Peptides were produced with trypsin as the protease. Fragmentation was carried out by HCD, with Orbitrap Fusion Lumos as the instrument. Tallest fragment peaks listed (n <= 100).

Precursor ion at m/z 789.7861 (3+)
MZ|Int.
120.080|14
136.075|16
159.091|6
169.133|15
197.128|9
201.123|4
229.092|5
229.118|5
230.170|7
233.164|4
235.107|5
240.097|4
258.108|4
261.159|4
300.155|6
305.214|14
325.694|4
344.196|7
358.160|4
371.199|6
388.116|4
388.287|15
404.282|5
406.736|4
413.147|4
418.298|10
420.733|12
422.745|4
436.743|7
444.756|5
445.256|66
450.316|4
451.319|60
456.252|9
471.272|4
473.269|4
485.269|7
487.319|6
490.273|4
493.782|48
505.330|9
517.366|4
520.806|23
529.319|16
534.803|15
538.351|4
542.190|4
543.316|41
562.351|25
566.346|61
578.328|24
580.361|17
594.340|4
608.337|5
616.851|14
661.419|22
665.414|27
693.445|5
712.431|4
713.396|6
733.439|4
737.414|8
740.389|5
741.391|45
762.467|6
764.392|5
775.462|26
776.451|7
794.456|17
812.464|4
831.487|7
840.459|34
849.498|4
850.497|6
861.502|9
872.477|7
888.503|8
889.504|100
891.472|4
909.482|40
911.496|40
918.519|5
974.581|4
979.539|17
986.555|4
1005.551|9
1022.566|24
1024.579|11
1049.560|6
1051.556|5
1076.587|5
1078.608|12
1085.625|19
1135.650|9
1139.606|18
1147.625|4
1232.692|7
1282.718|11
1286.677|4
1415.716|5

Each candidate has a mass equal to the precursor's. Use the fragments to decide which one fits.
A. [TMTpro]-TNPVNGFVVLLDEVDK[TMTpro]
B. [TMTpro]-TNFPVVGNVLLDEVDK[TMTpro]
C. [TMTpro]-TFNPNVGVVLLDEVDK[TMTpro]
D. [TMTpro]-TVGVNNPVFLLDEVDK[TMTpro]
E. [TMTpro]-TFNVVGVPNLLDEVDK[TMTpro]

(D)
A count of matched b and y ions gives 8 for A, 8 for B, 8 for C, 16 for D and 8 for E.

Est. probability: 98%
Fragment assignments:
  889.504 b6
  566.346 y2
  451.319 y1
  909.482 y5
  665.414 y3
  775.462 b5
  562.351 b3
  1022.566 y6
  661.419 b4
  1085.625 b8
  794.456 y4
  305.214 intact tag
  120.080 imm F
  1282.718 y8
  1135.650 y7
  505.330 b2
  872.477 b6-NH3
  776.451 y4-H2O
  344.196 int PVF
  1232.692 b9
  487.319 b2-H2O
  891.472 y5-H2O
  986.555 b7
  358.160 int LDE